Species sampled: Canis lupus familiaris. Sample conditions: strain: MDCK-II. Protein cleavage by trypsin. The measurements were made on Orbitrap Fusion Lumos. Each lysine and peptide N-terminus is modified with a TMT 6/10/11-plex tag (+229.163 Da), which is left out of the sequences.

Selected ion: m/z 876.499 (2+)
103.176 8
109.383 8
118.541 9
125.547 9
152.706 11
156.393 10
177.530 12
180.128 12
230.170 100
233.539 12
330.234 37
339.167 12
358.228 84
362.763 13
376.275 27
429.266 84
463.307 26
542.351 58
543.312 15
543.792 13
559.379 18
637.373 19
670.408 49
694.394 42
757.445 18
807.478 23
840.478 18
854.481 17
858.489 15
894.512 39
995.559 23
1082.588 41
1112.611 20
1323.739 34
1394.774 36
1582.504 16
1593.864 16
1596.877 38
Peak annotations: 376.275 -> y1 +K, 463.307 -> y2 +S, 637.373 -> y4 +SS, 694.394 -> y5 +G, 807.478 -> y6 +L, 894.512 -> y7 +S, 995.559 -> y8 +T, 1082.588 -> y9 +S, 1323.739 -> y11 +LQ, 1394.774 -> y12 +A, 358.228 -> b1 +Q, 429.266 -> b2 +A, 542.351 -> b3 +L, 670.408 -> b4 +Q, 757.445 -> b5 +S, 858.489 -> b6 +T, 840.478 -> b6-H2O, 330.234 -> a1, 230.170 -> cleaved tag
Candidate sequences:
- QALQSTSLGSSSK (0.99)
Mods: only the fixed ones | Formula: C68[13C]8H132N18[15N]2O26 | Share of listed intensity explained: 74% | Backbone bonds with an ion: 11 of 12